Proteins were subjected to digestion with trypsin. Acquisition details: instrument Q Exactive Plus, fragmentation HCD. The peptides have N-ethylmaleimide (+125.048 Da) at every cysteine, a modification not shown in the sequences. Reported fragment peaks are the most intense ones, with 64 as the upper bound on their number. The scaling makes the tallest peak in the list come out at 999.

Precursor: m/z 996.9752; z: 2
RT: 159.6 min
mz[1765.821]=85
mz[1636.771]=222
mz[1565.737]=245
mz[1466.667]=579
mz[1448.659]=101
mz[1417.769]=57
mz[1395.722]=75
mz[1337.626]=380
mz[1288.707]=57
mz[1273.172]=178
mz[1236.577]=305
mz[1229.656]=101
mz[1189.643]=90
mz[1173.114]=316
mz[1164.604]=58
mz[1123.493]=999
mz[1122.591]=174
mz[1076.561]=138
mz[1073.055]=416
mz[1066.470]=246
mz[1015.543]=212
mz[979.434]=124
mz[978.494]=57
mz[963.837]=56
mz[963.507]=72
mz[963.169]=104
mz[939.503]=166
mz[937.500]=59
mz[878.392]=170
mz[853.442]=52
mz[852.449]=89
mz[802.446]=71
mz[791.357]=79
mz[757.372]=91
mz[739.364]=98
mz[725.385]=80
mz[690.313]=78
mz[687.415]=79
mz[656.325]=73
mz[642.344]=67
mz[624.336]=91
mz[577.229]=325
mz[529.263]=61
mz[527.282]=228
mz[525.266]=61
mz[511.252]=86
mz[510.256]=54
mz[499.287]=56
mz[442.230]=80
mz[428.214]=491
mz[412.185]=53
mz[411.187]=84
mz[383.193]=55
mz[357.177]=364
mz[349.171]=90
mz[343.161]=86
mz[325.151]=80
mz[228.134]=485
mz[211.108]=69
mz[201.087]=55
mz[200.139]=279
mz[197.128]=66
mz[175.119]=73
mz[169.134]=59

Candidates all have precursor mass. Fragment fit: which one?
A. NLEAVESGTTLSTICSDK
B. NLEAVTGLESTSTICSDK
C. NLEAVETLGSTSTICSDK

C. Number of matched b and y ions: 15 for A, 15 for B and 20 for C.

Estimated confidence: 0.99
Fragment annotation:
349.171	y3
577.229	y4
690.313	y5
791.357	y6
878.392	y7
979.434	y8
1066.470	y9
1123.493	y10
1236.577	y11
1337.626	y12
1466.667	y13
1565.737	y14
1636.771	y15
1765.821	y16
228.134	b2
357.177	b3
428.214	b4
527.282	b5
656.325	b6
757.372	b7
1448.659	y13-H2O
211.108	b2-NH3
411.187	b4-NH3
510.256	b5-NH3
739.364	b7-H2O
852.449	b8-H2O
200.139	a2
499.287	a5
201.087	internal EA